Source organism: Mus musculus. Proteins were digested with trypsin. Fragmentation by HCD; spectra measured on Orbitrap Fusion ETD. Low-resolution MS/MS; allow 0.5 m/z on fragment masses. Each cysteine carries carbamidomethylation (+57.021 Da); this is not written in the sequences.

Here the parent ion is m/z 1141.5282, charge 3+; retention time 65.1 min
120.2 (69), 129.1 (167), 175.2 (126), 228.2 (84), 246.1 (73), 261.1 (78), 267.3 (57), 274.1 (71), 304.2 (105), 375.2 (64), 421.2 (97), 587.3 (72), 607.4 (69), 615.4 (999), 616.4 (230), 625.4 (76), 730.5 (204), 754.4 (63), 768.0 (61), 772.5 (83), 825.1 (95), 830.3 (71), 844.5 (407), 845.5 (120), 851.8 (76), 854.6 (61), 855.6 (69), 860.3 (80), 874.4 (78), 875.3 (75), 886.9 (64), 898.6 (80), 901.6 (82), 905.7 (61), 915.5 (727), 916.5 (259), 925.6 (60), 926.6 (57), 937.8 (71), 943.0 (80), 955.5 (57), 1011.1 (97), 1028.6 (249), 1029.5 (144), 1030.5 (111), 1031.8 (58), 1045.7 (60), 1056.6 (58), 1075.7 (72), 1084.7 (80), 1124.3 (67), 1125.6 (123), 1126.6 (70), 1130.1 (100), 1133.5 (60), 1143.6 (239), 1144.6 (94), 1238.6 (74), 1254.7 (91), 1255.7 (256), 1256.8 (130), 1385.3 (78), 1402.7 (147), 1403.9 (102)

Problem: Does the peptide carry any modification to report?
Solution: No.

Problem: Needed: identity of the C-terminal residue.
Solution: Arginine [R].

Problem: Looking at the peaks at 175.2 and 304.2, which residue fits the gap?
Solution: Taking the difference yields 129.0, in agreement with glutamate (E), residue mass 129.0.

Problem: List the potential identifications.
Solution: FFKSDFEENGSMDNVCLFLNLANDPTIER - 0.99

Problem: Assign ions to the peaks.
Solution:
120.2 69 unknown
129.1 167 unknown
175.2 126 y1
228.2 84 unknown
246.1 73 unknown
261.1 78 unknown
267.3 57 a2
274.1 71 unknown
304.2 105 y2
375.2 64 unknown
421.2 97 unknown
587.3 72 unknown
607.4 69 b5-H2O
615.4 999 y5
616.4 230 y5 M+1
625.4 76 b5
730.5 204 y6
754.4 63 b6-H2O
768.0 61 b13^2
772.5 83 b6
825.1 95 b14^2
830.3 71 unknown
844.5 407 y7
845.5 120 y7 M+1
851.8 76 unknown
854.6 61 unknown
855.6 69 unknown
860.3 80 unknown
874.4 78 b15^2
875.3 75 unknown
886.9 64 unknown
898.6 80 y8-NH3
901.6 82 b7
905.7 61 unknown
915.5 727 y8
916.5 259 y8 M+1
925.6 60 unknown
926.6 57 unknown
937.8 71 unknown
943.0 80 unknown
955.5 57 unknown
1011.1 97 b17^2
1028.6 249 y9
1029.5 144 y9 M+1
1030.5 111 unknown
1031.8 58 unknown
1045.7 60 unknown
1056.6 58 unknown
1075.7 72 b18-H2O^2
1084.7 80 b18^2
1124.3 67 unknown
1125.6 123 y10-NH3
1126.6 70 unknown
1130.1 100 unknown
1133.5 60 unknown
1143.6 239 unknown
1144.6 94 unknown
1238.6 74 unknown
1254.7 91 b21^2
1255.7 256 y11
1256.8 130 y11 M+1
1385.3 78 unknown
1402.7 147 y12
1403.9 102 y12 M+1